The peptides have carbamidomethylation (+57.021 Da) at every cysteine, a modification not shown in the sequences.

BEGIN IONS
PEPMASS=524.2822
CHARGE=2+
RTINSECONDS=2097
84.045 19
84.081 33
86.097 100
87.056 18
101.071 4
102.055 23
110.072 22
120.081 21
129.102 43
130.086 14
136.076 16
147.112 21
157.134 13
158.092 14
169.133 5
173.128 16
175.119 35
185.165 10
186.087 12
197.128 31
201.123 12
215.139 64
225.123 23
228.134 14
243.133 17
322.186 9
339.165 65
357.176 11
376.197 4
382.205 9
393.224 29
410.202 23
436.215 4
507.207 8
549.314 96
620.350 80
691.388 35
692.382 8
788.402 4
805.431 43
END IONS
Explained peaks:
immonium L/I: 86.097
y5: 549.314
y6: 620.350
b3-18: 339.165
a2: 215.139
y8: 805.431
y1: 175.119
y7: 691.388
y3: 393.224
a1: 102.055
b4-18: 410.202
b2-18: 225.123
immonium F: 120.081
immonium E-18: 84.045
immonium N: 87.056
b2: 243.133
internal-LN: 228.134
y1-17: 158.092
internal-NA: 186.087
b3: 357.176
y2: 322.186
y8-17: 788.402
y3-17: 376.197
Interpretation: ELNAAGVAFR
Est. probability: 0.99
Chemical formula: C46H74N14O14 | Precursor error: -1.0 ppm | Matched intensity: 74% | Observed mass: 1046.550 Da

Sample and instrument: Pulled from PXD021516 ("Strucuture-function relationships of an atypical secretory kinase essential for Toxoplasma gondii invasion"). Source organism: Toxoplasma gondii GT1. Proteins were proteolysed with trypsin. Measurements were performed with Q Exactive Plus as the instrument.